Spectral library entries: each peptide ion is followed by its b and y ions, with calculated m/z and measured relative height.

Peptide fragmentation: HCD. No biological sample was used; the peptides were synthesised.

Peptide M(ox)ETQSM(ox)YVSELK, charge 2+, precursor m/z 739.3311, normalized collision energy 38
147.113;56.98 <y1>
260.197;87.99 <y2>
277.085;87.01 <b2>
378.133;25.00 <b3>
389.239;14.00 <y3>
476.271;100.00 <y4>
506.192;3.00 <b4>
575.340;32.01 <y5>
593.224;3.00 <b5>
738.403;26.00 <y6>
740.259;3.00 <b6>
903.322;1.00 <b7>
972.471;13.00 <y8>
1100.529;3.00 <y9>
1201.577;3.00 <y10>

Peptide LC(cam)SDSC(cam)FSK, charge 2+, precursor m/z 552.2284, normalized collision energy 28
147.113;3.00 <y1>
234.145;8.00 <y2>
274.122;47.00 <b2>
361.154;2.00 <b3>
381.213;6.00 <y3>
476.181;1.00 <b4>
495.686;38.99 <y8 2+>
541.244;4.00 <y4>
628.276;14.00 <y5>
743.303;13.00 <y6>
830.335;100.00 <y7>
990.366;28.00 <y8>

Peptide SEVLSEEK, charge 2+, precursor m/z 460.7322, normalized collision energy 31
147.113;5.00 <y1>
217.082;100.00 <b2>
276.155;22.00 <y2>
316.150;15.00 <b3>
405.198;7.00 <y3>
492.230;54.98 <y4>
605.314;75.00 <y5>
704.383;77.00 <y6>

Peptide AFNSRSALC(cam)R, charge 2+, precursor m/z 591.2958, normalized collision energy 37
175.119;100.00 <y1>
219.113;33.01 <b2>
333.156;7.00 <b3>
335.150;22.00 <y2>
448.234;9.00 <y3>
519.271;18.99 <y4>
576.289;22.00 <b5>
606.303;62.99 <y5>
663.321;7.00 <b6>
734.358;21.00 <b7>
847.442;39.99 <b8>
1007.473;16.00 <b9>

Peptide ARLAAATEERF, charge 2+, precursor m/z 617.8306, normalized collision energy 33
166.086;15.00 <y1>
228.146;33.01 <b2>
242.156;5.00 <b5 2+>
322.187;39.99 <y2>
341.230;9.00 <b3>
412.267;8.00 <b4>
451.230;100.00 <y3>
483.304;12.00 <b5>
535.291;60.99 <b10 2+>
554.341;20.00 <b6>
580.273;6.00 <y4>
582.312;13.00 <y10 2+>
655.389;18.99 <b7>
681.320;17.00 <y5>
752.357;26.00 <y6>
784.431;98.00 <b8>
823.394;38.99 <y7>
894.432;43.99 <y8>
913.474;41.99 <b9>
1007.516;64.99 <y9>

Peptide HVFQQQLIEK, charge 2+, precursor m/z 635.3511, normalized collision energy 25
147.113;11.00 <y1>
237.135;100.00 <b2>
276.155;21.00 <y2>
384.203;7.00 <b3>
384.693;8.00 <b6 2+>
389.239;9.00 <y3>
441.235;9.00 <b7 2+>
497.777;3.00 <b8 2+>
502.324;5.00 <y4>
512.262;5.00 <b4>
566.822;3.00 <y9 2+>
630.382;4.00 <y5>
640.320;4.00 <b5>
758.441;6.00 <y6>
768.379;8.00 <b6>
881.463;13.00 <b7>
886.499;8.00 <y7>
994.547;14.00 <b8>
1033.568;79.00 <y8>
1123.589;7.00 <b9>
1132.636;15.00 <y9>

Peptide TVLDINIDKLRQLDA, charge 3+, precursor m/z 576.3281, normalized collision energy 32
201.123;41.99 <b2>
205.082;3.00 <y2>
314.207;2.00 <b3>
446.225;1.00 <y4>
536.311;2.00 <y9 2+>
593.333;15.00 <y10 2+>
602.326;10.00 <y5>
649.875;28.00 <y11 2+>
707.388;30.00 <y12 2+>
715.410;9.00 <y6>
763.930;100.00 <y13 2+>
813.465;5.00 <y14 2+>
843.505;9.00 <y7>
958.532;20.00 <y8>
1071.616;7.00 <y9>
1185.659;9.00 <y10>

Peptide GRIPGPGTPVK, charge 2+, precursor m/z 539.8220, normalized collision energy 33
147.113;41.99 <y1>
214.130;13.00 <b2>
246.181;9.00 <y2>
289.674;1.00 <b6 2+>
318.185;6.00 <b7 2+>
327.214;12.00 <b3>
343.234;54.00 <y3>
368.709;22.00 <b8 2+>
376.719;3.00 <y8 2+>
417.235;18.01 <b9 2+>
424.267;2.00 <b4>
433.261;1.00 <y9 2+>
444.282;5.00 <y4>
466.769;3.00 <b10 2+>
481.288;14.00 <b5>
578.341;3.00 <b6>
598.356;6.00 <y6>
635.362;16.00 <b7>
655.377;5.00 <y7>
736.410;100.00 <b8>
752.430;21.00 <y8>
833.463;1.00 <b9>
865.514;6.00 <y9>
932.531;34.01 <b10>

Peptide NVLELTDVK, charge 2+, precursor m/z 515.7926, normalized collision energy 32
147.113;7.00 <y1>
214.119;35.01 <b2>
246.181;18.99 <y2>
327.203;8.00 <b3>
361.208;5.00 <y3>
409.237;1.00 <y7 2+>
456.245;2.00 <b4>
462.256;10.00 <y4>
575.340;18.01 <y5>
704.383;32.01 <y6>
817.467;100.00 <y7>
916.535;2.00 <y8>

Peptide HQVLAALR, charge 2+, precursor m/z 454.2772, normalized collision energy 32
175.119;24.00 <y1>
266.125;42.99 <b2>
272.184;2.00 <y5 2+>
288.203;3.00 <y2>
359.240;7.00 <y3>
365.193;9.00 <b3>
430.277;18.99 <y4>
478.277;2.00 <b4>
543.361;40.99 <y5>
549.314;3.00 <b5>
620.352;5.00 <b6>
642.430;100.00 <y6>
770.488;79.98 <y7>

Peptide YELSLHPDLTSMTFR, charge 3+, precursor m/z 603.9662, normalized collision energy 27
175.119;1.00 <y1>
293.113;31.01 <b2>
406.197;2.00 <b3>
534.263;7.00 <y9 2+>
534.772;3.00 <b9 2+>
554.276;2.00 <y4>
602.793;13.00 <y10 2+>
641.308;6.00 <y5>
659.335;3.00 <y11 2+>
702.851;18.01 <y12 2+>
742.355;5.00 <y6>
743.372;2.00 <b6>
759.393;100.00 <y13 2+>
823.914;27.00 <y14 2+>
855.439;3.00 <y7>
970.466;2.00 <y8>
1067.519;31.01 <y9>
1068.536;13.00 <b9>
1204.578;2.00 <y10>